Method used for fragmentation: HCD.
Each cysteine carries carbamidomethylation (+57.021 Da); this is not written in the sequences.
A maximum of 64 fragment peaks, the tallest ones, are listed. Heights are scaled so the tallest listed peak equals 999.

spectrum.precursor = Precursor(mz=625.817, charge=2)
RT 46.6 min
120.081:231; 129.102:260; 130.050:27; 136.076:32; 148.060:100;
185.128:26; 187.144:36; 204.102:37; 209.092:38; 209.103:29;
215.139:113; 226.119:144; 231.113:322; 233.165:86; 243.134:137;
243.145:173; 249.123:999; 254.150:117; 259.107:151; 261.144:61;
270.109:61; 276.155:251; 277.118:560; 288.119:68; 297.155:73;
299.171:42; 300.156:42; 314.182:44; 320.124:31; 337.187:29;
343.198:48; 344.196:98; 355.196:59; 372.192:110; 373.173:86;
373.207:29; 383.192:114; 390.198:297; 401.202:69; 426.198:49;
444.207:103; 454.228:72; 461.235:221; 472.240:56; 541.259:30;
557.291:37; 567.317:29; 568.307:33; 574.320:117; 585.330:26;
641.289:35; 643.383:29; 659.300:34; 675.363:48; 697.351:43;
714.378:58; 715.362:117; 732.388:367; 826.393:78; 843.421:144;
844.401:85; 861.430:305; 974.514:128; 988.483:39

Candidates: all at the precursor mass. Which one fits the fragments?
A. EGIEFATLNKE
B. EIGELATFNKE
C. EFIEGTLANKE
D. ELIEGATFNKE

C; EFIEGTLANKE. Count of matched b and y ions: 6 for A, 7 for B, 10 for C and 6 for D.

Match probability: 99%
Peak labels:
ion	m/z
y1+	148.060
y2+	276.155
y4+	461.235
y5+	574.320
y6+	675.363
y7+	732.388
y9+	974.514
b2+	277.118
b3+	390.198
b8+	861.430
y1-H2O+	130.050
y3-NH3+	373.173
y4-NH3+	444.207
y5-NH3+	557.291
y7-H2O+	714.378
y7-NH3+	715.362
y8-NH3+	844.401
b2-H2O+	259.107
b3-H2O+	372.192
b6-H2O+	659.300
b8-H2O+	843.421
a2+	249.123
internal LA	185.128
internal TL-CO	187.144
internal TL	215.139
internal IE	243.134
internal NK	243.145
internal EGT-H2O	270.109
internal EGT	288.119
internal LAN	299.171
internal IEG	300.156
internal ANK	314.182
internal GTLA	343.198
internal IEGT	401.202
imm. F	120.081